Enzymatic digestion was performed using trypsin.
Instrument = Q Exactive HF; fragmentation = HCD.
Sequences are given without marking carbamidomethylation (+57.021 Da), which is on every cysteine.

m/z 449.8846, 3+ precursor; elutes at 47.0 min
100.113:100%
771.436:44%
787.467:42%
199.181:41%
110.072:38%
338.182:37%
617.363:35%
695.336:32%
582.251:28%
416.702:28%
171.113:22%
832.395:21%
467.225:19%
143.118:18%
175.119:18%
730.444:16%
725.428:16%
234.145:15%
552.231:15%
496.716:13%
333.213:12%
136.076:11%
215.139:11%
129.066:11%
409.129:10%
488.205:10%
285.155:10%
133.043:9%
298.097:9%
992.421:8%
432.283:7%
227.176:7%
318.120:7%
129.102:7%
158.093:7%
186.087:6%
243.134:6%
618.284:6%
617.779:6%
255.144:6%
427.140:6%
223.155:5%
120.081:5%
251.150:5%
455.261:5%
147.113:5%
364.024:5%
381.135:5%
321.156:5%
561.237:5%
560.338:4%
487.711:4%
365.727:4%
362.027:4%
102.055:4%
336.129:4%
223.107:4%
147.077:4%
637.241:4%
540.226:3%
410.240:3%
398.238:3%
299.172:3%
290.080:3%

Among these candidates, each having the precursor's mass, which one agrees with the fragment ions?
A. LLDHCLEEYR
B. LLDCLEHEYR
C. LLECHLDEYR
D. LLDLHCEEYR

LLECHLDEYR, choice C. Matching the b and y ions to the spectrum gives 6 for A, 6 for B, 12 for C and 6 for D.

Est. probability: 0.99
Fragment assignments:
- Imm-E, 102.055
- Imm-H, 110.072
- Imm-C(cam), 133.043
- Imm-Y, 136.076
- y1-NH3, 158.093
- y1, 175.119
- a2, 199.181
- internal LE-CO, 215.139
- internal HL-CO, 223.155
- b2, 227.176
- internal LE, 243.134
- internal HL, 251.150
- internal EC, 290.080
- internal CH, 298.097
- y2-NH3, 321.156
- y2, 338.182
- internal ECH-H2O, 409.129
- y6++, 416.702
- internal ECH, 427.140
- y3, 467.225
- y7-H2O++, 487.711
- y7-NH3++, 488.205
- y7++, 496.716
- internal LECH, 540.226
- y8-H2O++, 552.231
- y8++, 561.237
- y4, 582.251
- y9++, 617.779
- y9++ isotope, 618.284
- y5, 695.336
- y6, 832.395
- y7, 992.421